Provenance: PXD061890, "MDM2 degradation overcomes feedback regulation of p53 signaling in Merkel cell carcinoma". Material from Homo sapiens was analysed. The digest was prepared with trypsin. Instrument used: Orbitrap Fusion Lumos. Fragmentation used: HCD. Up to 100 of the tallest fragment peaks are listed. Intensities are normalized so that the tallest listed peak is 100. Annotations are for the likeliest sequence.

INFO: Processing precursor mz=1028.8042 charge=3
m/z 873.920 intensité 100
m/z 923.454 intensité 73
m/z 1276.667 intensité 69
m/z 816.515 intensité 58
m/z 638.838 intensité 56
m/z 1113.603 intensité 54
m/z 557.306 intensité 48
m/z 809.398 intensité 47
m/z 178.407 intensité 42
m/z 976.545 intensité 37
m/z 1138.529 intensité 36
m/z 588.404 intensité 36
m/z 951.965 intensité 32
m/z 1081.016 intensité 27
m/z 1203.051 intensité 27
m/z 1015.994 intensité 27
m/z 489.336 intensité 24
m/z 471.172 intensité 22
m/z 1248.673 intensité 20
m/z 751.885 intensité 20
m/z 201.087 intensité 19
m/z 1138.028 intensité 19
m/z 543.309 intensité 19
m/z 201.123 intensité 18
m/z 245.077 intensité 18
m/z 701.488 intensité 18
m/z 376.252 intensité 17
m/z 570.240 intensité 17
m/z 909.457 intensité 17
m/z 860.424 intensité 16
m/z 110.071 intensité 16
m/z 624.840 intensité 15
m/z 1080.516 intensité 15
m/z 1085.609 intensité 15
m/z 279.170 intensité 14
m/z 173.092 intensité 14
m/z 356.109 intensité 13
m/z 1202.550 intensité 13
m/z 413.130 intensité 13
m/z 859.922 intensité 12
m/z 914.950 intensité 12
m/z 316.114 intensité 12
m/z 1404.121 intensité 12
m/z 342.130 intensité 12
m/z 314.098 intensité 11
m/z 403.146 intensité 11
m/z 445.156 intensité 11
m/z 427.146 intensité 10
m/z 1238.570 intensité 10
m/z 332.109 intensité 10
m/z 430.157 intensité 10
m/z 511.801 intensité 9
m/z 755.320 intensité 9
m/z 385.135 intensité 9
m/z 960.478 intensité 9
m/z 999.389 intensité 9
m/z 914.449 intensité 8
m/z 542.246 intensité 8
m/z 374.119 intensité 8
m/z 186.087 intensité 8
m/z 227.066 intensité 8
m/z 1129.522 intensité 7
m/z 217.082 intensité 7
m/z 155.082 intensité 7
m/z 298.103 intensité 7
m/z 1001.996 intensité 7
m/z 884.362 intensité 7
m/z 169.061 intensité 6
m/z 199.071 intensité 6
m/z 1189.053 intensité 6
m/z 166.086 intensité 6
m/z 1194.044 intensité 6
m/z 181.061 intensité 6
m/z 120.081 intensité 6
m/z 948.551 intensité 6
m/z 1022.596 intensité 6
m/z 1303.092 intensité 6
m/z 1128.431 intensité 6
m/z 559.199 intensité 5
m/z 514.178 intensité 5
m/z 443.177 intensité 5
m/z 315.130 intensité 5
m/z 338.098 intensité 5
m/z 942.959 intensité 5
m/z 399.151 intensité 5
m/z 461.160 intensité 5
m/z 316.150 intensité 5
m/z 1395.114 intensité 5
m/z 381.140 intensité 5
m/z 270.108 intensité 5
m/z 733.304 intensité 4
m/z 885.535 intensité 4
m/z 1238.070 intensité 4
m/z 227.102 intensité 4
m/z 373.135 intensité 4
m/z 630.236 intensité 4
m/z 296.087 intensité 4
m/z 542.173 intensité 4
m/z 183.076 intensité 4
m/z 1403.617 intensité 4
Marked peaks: 166.086 (y1), 279.170 (y2), 376.252 (b1), 489.336 (b2), 588.404 (b3), 701.488 (b4), 816.515 (b5), 976.545 (b6), 1113.603 (b7), 557.306 (b7++), 1276.667 (b8), 638.838 (b8++), 751.885 (b10++), 809.398 (b11++), 873.920 (b12++), 923.454 (b13++), 951.965 (b14++), 1015.994 (b15++), 1080.516 (b16++), 1138.028 (b17++), 1202.550 (b18++), 1238.070 (b19++), 1403.617 (b22++), 914.449 (b13-H2O++), 942.959 (b14-H2O++), 1129.522 (b17-NH3++), 1194.044 (b18-NH3++), 1395.114 (b22-NH3++), 948.551 (a6), 1085.609 (a7), 1248.673 (a8), 173.092 (internal EA-CO), 183.076 (internal EA-H2O), 186.087 (internal GQ), 199.071 (internal ES-H2O), 201.087 (internal EA), 217.082 (internal ES), 227.066 (internal ED-H2O), 227.102 (internal PE), 245.077 (internal ED), 298.103 (internal DEA-H2O), 314.098 (internal ESD-H2O), 315.130 (internal GQE), 316.114 (internal DEA), 316.150 (internal SDI), 332.109 (internal ESD), 342.130 (internal PED), 356.109 (internal EDE-H2O), 373.135 (internal QED), 374.119 (internal EDE), 403.146 (internal AESD), 430.157 (internal GQED), 445.156 (internal EDEA), 461.160 (internal C[Carbamidomethyl]HY), 471.172 (internal PEDE), 570.240 (internal PEDEV), 110.071 (imm H), 120.081 (imm F), 914.950 (b13-H2O++ 13C), 1081.016 (b16++ 13C), 1138.529 (b17++ 13C), 1203.051 (b18++ 13C), 1238.570 (b19++ 13C), 1404.121 (b22++ 13C)
Top candidate: [TMTpro]-ALVLDC[Carbamidomethyl]HYPEDEVGQEDEAESDIF
Est. probability: 0.99
PTMs: a TMTpro tag on the N-terminus and carbamidomethylation on C6; Calculated monoisotopic mass: 3083.3878 Da; Precursor error: +1.0 ppm; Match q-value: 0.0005; From protein: Complement component 1 Q subcomponent-binding protein, mitochondrial (C1QBP, Q07021); Taxon: Homo sapiens; Order not fixed by the main ion series: P9-E10, E20-D22